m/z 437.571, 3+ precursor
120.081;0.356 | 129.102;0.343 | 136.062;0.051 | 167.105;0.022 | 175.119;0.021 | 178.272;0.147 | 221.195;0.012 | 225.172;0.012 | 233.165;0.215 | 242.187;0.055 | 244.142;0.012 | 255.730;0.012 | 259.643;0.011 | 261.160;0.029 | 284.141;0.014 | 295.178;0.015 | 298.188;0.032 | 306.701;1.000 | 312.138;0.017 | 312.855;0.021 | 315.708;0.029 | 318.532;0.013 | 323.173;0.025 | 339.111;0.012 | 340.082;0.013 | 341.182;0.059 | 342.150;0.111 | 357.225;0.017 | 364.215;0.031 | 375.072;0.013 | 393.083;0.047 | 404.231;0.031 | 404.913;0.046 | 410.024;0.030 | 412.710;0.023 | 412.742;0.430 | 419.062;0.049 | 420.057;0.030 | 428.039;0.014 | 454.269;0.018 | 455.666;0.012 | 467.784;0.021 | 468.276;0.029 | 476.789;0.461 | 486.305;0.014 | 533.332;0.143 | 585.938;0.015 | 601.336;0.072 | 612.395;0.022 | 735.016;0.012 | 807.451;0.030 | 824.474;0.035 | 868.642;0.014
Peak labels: 175.119 = y1 +R | 261.160 = b2 +FL | 486.305 = b4 +KP | 601.336 = b5 +D | 244.142 = y2-H3PO4 | 357.225 = y3-H3PO4 | 612.395 = y5-H3PO4 | 306.701 = y5-H3PO4++ | 364.215 = y6-H3PO4++ | 824.474 = y7-H3PO4 | 412.742 = y7-H3PO4++ | 533.332 = y9-H3PO4++ | 476.789 = b8-NH3++ | 233.165 = a2 | 404.913 = precursor-H3PO4+++ | 242.187 = int. LK | 341.182 = int. KPD | 454.269 = int. LKPD | 120.081 = immonium F
Putative peptide: FLKPDVRLS[Phospho]R (prob. 99%)
Modifications: phosphorylation on S9; Chemical formula: C56H96N17O17P; Theoretical neutral mass: 1309.6908 Da; Share of listed intensity explained: 70%; Bonds covered: 4 of 9; Measured neutral mass: 1309.691 Da; Order not fixed by the main ion series: F1-L2, K3-P4, V6-S9

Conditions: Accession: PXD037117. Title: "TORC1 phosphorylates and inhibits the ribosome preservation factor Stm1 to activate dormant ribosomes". Species in the dataset: Saccharomyces cerevisiae and Homo sapiens. The sample: extract: phosphopeptides (Fe(III)-IMAC enrichment). Acquired on Orbitrap Fusion Lumos.